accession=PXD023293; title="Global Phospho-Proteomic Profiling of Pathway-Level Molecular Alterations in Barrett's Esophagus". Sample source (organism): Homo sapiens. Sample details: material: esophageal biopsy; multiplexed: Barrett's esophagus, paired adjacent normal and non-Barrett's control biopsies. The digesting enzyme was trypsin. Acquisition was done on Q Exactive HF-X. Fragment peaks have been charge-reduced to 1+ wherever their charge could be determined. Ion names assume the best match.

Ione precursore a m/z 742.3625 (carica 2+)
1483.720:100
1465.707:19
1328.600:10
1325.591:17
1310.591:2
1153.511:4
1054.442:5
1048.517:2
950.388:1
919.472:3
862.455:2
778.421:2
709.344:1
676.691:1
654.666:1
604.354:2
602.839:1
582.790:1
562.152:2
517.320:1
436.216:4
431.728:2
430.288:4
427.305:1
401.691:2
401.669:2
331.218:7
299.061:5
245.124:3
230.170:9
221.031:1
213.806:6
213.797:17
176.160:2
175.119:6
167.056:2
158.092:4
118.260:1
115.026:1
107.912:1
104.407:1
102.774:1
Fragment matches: {"175.119": "y(1) +R", "436.216": "y(4) +SSS", "1054.442": "y(11)", "1153.511": "y(12) +V", "331.218": "b(1) +[+229.1629]-T", "430.288": "b(2) +V", "517.320": "b(3) +S", "604.354": "b(4) +S", "862.455": "b(7) +SNG", "919.472": "b(8) +G", "1048.517": "b(9) +E", "158.092": "y(1)-17", "245.124": "y(2)-17", "950.388": "y(10)-17", "1483.720": "p", "230.170": "cleaved tag"}
Leading candidate: [+229.1629]-TVSSSNGGESSSR (0.99)
Molecular formula: C54[13C]4H99N18[15N]O26; Theoretical neutral mass: 1482.7113 Da; Precursor mass error: -0.6 ppm; Share of listed intensity explained: 59%; Bonds covered: 8 of 12; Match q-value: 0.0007; Source protein: PEST proteolytic signal-containing nuclear protein (PCNP, Q8WW12); Residues: 35-47; Protein's organism: Homo sapiens; Neutral mass: 1482.710 Da; Order taken from the database: S5-G7